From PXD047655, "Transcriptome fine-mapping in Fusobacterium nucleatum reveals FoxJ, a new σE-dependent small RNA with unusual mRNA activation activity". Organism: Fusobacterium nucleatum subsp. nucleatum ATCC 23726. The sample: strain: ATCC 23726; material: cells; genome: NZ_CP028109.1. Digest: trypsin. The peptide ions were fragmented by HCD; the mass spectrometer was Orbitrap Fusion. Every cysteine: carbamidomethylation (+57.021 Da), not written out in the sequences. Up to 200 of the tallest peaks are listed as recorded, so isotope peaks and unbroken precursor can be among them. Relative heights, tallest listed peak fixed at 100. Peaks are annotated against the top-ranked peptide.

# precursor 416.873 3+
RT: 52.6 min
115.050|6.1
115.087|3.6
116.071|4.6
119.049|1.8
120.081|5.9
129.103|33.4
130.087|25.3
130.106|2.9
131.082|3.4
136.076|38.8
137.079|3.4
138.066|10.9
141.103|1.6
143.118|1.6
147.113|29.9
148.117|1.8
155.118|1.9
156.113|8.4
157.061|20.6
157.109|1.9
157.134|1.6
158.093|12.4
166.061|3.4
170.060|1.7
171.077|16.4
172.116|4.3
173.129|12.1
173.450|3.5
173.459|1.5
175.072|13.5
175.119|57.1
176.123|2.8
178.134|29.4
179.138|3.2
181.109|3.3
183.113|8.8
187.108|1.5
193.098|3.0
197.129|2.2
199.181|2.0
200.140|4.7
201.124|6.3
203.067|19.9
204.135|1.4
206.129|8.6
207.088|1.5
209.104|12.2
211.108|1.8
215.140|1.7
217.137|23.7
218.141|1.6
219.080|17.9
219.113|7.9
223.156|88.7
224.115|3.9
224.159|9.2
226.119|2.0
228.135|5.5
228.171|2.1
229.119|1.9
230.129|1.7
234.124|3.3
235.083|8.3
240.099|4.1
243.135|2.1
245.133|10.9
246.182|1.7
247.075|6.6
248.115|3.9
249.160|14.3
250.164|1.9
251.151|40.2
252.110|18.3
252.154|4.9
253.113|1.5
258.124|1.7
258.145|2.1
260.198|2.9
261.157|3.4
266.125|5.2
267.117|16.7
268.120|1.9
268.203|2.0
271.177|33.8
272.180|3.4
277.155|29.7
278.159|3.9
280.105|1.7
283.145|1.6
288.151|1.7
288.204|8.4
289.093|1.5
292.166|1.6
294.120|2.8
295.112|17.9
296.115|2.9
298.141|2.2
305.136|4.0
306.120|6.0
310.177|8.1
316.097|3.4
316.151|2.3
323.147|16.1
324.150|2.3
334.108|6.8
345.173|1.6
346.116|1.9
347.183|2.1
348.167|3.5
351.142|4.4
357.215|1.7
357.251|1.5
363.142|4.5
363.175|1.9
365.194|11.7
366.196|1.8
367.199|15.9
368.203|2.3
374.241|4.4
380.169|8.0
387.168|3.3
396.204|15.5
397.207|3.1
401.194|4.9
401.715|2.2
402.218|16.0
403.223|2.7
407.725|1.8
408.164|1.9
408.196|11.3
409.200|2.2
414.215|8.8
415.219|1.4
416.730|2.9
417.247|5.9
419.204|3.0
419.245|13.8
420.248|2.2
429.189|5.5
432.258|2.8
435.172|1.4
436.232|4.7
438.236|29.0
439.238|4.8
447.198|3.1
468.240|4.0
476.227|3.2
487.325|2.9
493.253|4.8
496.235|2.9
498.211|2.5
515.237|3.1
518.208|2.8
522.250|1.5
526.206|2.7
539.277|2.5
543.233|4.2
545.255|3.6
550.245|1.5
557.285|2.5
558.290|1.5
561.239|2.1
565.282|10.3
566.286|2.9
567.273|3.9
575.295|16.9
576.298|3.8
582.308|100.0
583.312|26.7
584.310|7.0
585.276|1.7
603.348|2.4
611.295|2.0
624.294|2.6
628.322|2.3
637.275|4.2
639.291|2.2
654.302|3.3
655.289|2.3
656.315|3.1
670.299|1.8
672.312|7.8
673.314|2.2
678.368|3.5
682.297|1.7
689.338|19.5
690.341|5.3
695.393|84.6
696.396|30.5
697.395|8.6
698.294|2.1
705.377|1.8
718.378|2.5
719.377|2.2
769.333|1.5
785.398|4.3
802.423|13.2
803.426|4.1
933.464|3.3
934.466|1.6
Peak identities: 147.11 [y1], 310.18 [y2], 367.20 [y3], 438.24 [y4], 575.30 [y5], 288.15 [y5 2+], 689.34 [y6], 345.17 [y6 2+], 802.42 [y7], 401.72 [y7 2+], 933.46 [y8], 201.12 [b2], 316.15 [b3], 129.10 [y1-H2O], 130.09 [y1-NH3], 292.17 [y2-H2O], 211.11 [y4-NH3 2+], 672.31 [y6-NH3], 785.40 [y7-NH3], 183.11 [b2-H2O], 298.14 [b3-H2O], 656.32 [b6-H2O], 173.13 [a2], 136.08 [immonium Y], 130.11 [y1-H2O iso1], 137.08 [immonium Y iso1], 148.12 [y1 iso1], 368.20 [y3 iso1], 439.24 [y4 iso1], 576.30 [y5 iso1], 673.31 [y6-NH3 iso1], 690.34 [y6 iso1], 803.43 [y7 iso1], 934.47 [y8 iso1]
Candidates, best first:
* ISDMLNHAGYK	99%
Modified residues: none
Theoretical neutral mass: 1247.5969 Da
Bond coverage: 9 of 10
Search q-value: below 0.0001
Protein: UDP-N-acetylmuramoylalanine--D-glutamate ligase (murD, Q8RDQ1)
Observed mass: 1247.597 Da
Order not fixed by the main ion series: I1-S2